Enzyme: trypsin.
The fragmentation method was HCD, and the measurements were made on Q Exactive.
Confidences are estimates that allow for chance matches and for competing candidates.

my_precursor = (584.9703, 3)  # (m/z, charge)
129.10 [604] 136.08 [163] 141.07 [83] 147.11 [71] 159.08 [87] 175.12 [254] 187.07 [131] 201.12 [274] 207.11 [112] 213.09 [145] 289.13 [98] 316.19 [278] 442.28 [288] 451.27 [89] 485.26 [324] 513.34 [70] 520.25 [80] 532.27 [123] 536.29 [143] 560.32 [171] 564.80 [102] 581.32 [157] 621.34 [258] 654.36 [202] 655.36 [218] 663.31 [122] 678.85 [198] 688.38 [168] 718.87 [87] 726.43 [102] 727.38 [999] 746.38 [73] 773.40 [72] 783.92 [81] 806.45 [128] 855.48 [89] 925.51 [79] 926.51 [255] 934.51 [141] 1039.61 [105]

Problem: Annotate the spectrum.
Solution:
imm. Y: 136.08
a2: 159.08
y1: 175.12
b2: 187.07
y3: 451.27
y12+++: 485.26
int PDLGH: 520.25
y8++: 536.29
y9++: 564.80
y10++: 621.34
y11++: 678.85
y12-NH3++: 718.87
y12++: 727.38
y13++: 783.92
y6: 806.45
y7: 934.51

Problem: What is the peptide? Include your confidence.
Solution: ADLPDLGHQQQVIYR 90%
Probably mixed in: KLASLPDPLGR (2+, m/z 583.85): y4 442.28, b5 513.34, y6 654.36, y9 925.51